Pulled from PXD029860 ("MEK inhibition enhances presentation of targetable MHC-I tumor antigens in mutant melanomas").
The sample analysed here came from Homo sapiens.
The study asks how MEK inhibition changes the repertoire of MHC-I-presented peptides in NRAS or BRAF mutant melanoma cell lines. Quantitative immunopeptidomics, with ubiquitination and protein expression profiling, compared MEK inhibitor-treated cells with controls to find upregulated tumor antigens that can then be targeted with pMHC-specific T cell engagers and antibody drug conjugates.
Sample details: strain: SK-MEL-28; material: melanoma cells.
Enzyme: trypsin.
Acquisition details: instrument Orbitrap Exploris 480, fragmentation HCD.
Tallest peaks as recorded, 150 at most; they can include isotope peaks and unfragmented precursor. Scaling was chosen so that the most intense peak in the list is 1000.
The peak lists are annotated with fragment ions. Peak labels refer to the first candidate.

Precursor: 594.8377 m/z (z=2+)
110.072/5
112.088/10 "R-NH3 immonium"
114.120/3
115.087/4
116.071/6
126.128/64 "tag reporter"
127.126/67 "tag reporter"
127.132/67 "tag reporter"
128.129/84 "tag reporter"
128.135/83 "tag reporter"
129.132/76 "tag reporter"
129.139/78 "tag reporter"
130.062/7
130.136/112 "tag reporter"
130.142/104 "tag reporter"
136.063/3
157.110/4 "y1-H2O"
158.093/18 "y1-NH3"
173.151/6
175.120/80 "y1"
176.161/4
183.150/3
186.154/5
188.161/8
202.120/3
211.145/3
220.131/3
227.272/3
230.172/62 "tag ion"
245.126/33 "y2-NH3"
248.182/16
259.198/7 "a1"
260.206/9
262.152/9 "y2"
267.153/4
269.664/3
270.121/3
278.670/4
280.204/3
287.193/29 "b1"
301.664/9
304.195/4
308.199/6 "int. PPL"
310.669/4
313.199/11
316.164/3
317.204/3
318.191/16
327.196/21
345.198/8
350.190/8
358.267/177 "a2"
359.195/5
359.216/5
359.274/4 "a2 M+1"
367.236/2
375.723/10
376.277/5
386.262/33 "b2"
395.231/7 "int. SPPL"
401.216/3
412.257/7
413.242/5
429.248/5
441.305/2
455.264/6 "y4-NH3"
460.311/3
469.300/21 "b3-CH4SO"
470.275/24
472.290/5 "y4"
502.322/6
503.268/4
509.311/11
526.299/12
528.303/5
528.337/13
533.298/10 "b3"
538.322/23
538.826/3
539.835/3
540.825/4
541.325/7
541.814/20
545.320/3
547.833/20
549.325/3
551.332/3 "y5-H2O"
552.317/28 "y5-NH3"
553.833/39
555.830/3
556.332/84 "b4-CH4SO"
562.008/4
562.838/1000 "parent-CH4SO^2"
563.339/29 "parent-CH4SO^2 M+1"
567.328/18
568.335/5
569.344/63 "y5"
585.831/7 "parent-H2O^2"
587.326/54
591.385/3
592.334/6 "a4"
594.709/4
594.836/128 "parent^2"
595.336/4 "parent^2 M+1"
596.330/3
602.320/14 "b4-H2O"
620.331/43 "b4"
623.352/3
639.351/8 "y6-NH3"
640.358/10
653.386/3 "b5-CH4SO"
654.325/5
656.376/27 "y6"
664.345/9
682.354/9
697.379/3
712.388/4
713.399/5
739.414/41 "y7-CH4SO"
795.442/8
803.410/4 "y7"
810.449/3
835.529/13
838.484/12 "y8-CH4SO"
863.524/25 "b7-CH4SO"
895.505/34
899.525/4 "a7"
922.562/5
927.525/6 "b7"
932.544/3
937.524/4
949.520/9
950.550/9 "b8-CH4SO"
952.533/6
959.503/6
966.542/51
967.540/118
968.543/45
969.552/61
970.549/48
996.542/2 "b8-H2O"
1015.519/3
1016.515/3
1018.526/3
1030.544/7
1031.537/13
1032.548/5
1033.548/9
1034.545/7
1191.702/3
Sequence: (tmt)-GVM(ox)SPPLSR 99%
Modifications: a TMT 6/10/11-plex tag on the N-terminus and oxidation on M3
Elemental formula: C48[13C]4H90N13[15N]O15S
Precursor mass error: +6.1 ppm
Explained intensity: 73%
Cleavages seen: 7 of 8
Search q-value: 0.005
Protein: Sterol regulatory element-binding protein 2 (SREBF2, Q12772)
Taxon: Homo sapiens
Measured neutral mass: 1187.661 Da
Order not fixed by the main ion series: P6-L7